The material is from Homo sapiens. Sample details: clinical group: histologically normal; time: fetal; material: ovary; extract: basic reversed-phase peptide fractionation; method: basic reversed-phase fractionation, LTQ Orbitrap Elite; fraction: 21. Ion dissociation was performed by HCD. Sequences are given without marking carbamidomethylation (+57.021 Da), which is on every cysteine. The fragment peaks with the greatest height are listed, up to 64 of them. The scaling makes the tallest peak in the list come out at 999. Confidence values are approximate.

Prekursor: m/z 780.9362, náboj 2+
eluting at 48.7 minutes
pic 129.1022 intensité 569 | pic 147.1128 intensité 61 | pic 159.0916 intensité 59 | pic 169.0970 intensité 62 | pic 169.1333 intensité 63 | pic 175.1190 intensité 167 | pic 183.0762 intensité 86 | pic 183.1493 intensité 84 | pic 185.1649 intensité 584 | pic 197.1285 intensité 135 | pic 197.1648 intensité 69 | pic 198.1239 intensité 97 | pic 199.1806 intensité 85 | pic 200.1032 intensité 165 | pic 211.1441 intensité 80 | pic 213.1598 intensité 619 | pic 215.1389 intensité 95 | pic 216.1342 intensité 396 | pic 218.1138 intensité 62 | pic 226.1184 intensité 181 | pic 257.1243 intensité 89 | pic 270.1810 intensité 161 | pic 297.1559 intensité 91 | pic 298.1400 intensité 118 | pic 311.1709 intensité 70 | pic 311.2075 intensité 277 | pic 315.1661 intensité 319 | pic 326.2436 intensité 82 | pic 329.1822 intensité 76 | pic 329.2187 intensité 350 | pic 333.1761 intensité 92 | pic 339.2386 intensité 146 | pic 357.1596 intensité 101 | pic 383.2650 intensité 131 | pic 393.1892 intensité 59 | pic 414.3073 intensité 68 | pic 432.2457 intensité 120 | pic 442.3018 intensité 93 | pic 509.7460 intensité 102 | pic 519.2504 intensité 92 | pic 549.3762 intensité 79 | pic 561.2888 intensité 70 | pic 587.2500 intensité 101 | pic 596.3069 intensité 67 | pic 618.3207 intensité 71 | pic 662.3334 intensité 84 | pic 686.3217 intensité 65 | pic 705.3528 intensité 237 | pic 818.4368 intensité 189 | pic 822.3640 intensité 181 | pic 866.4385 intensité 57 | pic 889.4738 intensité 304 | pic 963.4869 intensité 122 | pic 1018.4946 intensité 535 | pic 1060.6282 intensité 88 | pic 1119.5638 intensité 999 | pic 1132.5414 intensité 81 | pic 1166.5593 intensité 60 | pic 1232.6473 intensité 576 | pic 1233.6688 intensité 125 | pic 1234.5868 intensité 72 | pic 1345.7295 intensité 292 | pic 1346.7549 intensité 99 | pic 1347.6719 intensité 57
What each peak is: y1 = 175.1190 | y4 = 519.2504 | y5 = 618.3207 | y6 = 705.3528 | y7 = 818.4368 | y8 = 889.4738 | y10 = 1119.5638 | y11 = 1232.6473 | y12 = 1345.7295 | b2 = 216.1342 | b3 = 329.2187 | b4 = 442.3018 | b2-H2O = 198.1239 | b3-H2O = 311.2075 | a4 = 414.3073 | internal VSQ-H2O = 297.1559 | internal VSQ = 315.1661
Possible identities:
1) SKLITEALSVSQER, 99%
Chemical formula: C66H117N19O24; Calculated monoisotopic mass: 1559.8519 Da; Intensity explained: 42%; Protein match: Histone H1t (H1-6, P22492); Organism: Homo sapiens; Residues whose order the peaks leave open: S1-K2, T5-E6, S11-E13